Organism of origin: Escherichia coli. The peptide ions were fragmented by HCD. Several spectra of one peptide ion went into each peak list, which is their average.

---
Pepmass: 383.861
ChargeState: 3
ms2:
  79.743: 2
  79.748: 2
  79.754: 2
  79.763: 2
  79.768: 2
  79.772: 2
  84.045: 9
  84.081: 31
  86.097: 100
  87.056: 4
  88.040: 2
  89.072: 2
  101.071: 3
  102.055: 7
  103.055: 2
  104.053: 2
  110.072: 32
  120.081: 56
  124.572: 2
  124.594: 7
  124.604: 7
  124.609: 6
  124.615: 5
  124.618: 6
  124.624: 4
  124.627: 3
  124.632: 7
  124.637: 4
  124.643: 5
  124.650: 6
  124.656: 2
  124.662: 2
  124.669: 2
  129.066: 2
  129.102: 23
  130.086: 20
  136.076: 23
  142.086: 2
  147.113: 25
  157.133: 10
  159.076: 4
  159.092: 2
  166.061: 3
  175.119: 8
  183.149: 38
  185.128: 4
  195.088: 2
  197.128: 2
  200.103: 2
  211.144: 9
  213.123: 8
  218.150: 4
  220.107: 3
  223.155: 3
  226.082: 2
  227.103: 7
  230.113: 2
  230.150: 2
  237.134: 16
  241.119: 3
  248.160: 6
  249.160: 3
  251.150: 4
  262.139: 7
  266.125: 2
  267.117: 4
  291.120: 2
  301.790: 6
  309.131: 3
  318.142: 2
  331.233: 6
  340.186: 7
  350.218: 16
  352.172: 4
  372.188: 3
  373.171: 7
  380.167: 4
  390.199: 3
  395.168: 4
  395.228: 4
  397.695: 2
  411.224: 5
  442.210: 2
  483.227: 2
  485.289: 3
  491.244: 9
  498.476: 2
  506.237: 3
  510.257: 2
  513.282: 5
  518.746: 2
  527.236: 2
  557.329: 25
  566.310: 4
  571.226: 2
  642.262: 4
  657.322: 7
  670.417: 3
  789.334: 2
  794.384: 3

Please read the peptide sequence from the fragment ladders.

Precursor m/z 383.861 at 3+ works out to 1148.561 Da neutral mass.

y series | from C-terminus | start H2O + H+ (19.018):
y1 147.113: +128.095 = K
y2 248.160: +101.047 = T
y3 395.228: +147.068 = F
y4 510.257: +115.029 = D
y5 657.322: +147.065 = F
y6 794.384: +137.062 = H
From the last y ion to the whole peptide (MH+): 355.18 = an unresolved gap

That gives <gap 355.18>HFDFTK; these steps do not settle the rest.

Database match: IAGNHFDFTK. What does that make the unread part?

IAGN accounts for the 355.18 gap (calc. 355.186).
The peptide's calculated mass is 1148.561 Da.

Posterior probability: 0.99
Peaks accounted for: 84.081 Imm-K-17; 86.097 Imm-L/I; 87.056 Imm-N; 88.040 Imm-D; 110.072 Imm-H; 120.081 Imm-F; 129.102 y1-18; 130.086 y1-17; 147.113 y1; 157.133 a2; 185.128 b2; 230.150 y2-18; 248.160 y2; 309.131 GNH internal; 380.167 AGNH internal; 395.228 y3; 397.695 y6^2; 483.227 y8^2; 510.257 y4; 518.746 y9^2; 657.322 y5; 794.384 y6